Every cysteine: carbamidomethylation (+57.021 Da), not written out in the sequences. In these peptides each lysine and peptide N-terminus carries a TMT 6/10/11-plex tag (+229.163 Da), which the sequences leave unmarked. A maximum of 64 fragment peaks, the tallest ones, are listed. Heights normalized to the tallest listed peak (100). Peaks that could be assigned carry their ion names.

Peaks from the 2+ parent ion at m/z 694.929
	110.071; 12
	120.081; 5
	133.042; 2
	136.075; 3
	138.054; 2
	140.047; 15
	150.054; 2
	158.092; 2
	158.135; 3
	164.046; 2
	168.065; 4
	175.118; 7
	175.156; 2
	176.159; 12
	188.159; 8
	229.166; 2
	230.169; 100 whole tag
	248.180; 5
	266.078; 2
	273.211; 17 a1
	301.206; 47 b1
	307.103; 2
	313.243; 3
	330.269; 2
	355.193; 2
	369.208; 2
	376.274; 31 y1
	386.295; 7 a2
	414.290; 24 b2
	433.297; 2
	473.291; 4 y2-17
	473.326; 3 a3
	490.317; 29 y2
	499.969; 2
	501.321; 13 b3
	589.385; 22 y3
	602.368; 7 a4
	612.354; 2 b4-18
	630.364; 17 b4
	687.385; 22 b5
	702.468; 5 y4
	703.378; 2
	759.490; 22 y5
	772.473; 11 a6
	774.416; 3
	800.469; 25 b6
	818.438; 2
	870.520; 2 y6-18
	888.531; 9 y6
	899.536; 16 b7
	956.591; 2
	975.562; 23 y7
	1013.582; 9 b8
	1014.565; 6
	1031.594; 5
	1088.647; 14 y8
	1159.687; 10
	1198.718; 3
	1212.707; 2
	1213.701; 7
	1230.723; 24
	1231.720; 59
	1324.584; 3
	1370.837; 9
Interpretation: ALSEGIVNK [secure, 99%]
Calculated monoisotopic mass: 1387.8441 Da
Bond coverage: 8 of 8
Measured neutral mass: 1387.843 Da
Residues the ladder does not order: none

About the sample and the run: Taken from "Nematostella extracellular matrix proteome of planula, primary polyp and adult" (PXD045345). Species of origin: Nematostella vectensis. The sample: material: decellularized mesoglea (extracellular matrix). The proteins underwent trypsin digestion. The instrument was Q Exactive.